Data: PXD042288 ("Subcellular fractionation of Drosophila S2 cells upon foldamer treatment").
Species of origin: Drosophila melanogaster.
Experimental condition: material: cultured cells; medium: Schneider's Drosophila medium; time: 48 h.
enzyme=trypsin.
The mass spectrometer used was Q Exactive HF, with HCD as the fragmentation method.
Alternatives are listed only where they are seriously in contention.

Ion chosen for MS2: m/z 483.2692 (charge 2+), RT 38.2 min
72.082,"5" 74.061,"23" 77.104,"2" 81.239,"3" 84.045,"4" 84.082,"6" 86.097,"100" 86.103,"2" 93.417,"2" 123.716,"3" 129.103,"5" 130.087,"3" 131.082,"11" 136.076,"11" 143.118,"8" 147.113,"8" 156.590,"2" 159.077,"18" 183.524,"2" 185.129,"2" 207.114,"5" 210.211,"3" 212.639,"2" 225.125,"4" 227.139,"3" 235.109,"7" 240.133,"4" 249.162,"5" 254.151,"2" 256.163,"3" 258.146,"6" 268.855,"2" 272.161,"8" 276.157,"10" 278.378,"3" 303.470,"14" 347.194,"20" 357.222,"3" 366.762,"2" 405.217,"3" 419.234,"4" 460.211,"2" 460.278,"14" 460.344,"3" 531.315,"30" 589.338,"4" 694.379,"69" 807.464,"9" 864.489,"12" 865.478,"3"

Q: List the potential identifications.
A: TGIYALAEK [99%]

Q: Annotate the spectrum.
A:
| m/z | ion |
|---|---|
| 74.061 | a1 |
| 84.045 | immonium E-H2O |
| 84.082 | immonium K-NH3 |
| 86.097 | immonium L/I |
| 129.103 | y1-H2O |
| 130.087 | y1-NH3 |
| 131.082 | a2 |
| 136.076 | immonium Y |
| 147.113 | y1 |
| 159.077 | b2 |
| 185.129 | int AL |
| 207.114 | int YA-CO |
| 235.109 | int YA |
| 254.151 | b3-H2O |
| 258.146 | y2-H2O |
| 272.161 | b3 |
| 276.157 | y2 |
| 347.194 | y3 |
| 405.217 | int GIYA |
| 460.278 | y4 |
| 531.315 | y5 |
| 694.379 | y6 |
| 807.464 | y7 |
| 864.489 | y8 |